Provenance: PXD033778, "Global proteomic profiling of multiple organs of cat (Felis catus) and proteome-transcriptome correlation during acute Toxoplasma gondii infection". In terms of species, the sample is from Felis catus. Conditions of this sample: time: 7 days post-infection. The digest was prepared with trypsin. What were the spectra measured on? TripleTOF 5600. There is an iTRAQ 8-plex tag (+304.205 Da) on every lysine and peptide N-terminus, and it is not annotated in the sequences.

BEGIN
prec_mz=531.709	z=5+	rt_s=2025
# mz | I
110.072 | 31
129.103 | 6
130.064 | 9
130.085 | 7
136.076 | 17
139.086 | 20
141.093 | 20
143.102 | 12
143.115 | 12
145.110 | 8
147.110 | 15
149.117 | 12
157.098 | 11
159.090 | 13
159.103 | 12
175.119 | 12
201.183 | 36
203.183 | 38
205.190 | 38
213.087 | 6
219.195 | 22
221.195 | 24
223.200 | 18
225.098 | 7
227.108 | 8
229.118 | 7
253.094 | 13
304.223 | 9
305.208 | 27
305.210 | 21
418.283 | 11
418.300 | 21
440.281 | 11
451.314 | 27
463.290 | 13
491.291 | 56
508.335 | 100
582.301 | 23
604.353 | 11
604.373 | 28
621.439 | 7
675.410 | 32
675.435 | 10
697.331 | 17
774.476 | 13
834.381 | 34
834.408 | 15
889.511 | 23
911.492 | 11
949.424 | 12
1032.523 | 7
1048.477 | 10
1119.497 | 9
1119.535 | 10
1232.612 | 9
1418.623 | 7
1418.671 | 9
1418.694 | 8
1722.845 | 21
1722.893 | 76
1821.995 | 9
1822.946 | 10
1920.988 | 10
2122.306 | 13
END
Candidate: WLAVDHDNVRPDVVLLGK
Probability: 0.99
Chemical formula: C107[13C]14H196N32[15N]2O32 | Cleavages seen: 10 of 17 | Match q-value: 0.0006 | Observed mass: 2653.509 Da | Order not shown by the fragments: H6-D12
Fragment assignments: 110.072: immonium H | 159.090: immonium W | 305.210: intact tag | 451.314: y1 | 463.290: a1 | 491.291: b1 | 508.335: y2 | 604.373: b2 | 675.410: b3 | 774.476: b4 | 889.511: b5 | 911.492: b13^2 | 1722.893: b12 | 1920.988: b14